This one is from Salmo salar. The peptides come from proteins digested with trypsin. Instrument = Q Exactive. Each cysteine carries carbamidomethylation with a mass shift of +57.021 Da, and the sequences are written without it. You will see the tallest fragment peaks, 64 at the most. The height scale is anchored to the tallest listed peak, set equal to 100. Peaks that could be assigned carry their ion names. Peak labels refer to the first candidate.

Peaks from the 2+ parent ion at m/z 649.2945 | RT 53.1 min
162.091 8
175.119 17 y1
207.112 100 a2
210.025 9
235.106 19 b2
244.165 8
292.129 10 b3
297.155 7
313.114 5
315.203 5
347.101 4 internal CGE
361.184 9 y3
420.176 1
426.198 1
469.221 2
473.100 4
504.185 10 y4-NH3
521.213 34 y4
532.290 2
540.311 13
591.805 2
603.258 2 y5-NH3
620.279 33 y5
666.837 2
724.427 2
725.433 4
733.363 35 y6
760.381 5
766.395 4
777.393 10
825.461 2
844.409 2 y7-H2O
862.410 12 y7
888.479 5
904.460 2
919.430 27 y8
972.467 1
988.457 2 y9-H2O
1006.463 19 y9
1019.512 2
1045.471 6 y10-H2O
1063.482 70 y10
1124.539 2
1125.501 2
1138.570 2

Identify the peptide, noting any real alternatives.
  SFGSGELVCGER [99%]